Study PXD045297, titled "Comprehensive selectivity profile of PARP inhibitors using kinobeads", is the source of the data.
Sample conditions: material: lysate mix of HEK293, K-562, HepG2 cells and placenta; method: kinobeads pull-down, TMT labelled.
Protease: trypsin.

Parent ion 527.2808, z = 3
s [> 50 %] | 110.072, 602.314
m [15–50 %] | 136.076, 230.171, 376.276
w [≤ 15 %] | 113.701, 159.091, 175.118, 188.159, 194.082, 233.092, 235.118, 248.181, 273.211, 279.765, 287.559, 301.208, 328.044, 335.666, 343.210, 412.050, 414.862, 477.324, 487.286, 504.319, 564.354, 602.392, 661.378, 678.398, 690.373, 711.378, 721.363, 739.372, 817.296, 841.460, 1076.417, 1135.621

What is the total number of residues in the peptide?
9 residues long.

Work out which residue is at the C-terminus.
Lysine, K.

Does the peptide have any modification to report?
Yes, specifically a TMT 6/10/11-plex tag on the N-terminus and a TMT 6/10/11-plex tag on K9.

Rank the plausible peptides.
(+229.16)-AWDHYNSTK(+229.16), probability 0.99

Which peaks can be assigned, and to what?
110.07 imm. H, 136.08 imm. Y, 159.09 imm. W, 230.17 cleaved tag, 273.21 a1, 301.21 b1, 376.28 y1, 477.32 y2, 487.29 b2, 564.35 y3, 602.31 b3, 661.38 y4-NH3, 678.40 y4, 711.38 a4, 721.36 b4-H2O, 739.37 b4, 841.46 y5

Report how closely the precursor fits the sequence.
Calc. m/z 527.2805, error +0.6 ppm.

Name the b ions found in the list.
b1, b2, b3 and b4.

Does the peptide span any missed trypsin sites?
No missed cleavages.